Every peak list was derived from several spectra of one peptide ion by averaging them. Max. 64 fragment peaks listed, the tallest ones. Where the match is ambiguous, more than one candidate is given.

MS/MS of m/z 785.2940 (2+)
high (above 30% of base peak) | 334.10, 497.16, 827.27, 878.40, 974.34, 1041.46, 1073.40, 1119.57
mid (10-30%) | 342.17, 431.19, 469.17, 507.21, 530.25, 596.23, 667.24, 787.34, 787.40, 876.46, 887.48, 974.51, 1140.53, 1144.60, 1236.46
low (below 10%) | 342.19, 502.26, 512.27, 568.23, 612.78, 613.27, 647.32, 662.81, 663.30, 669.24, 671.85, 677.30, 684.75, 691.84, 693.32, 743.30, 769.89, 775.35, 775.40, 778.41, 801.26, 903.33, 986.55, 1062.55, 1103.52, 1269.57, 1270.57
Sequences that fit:
1) SDMYVFC(+57.02)C(+57.02)SYTH (0.99)
Mods: carbamidomethylation on C7 and carbamidomethylation on C8
Elemental formula: C67H92N16O22S3
Theoretical neutral mass: 1568.5734 Da
Order taken from the database: S1-M3, S9-H12
Fragment ions: y7 at 974.34; y6 at 827.27; b4 at 497.16; y8 at 1073.40; b3 at 334.10; b5 at 596.23; y5 at 667.24; a4 at 469.17; y9 at 1236.46; y4 at 507.21; a5 at 568.23; b6 at 743.30; b7 at 903.33

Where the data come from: The sample analysed here came from Zea mays. Fragmentation was carried out by CID.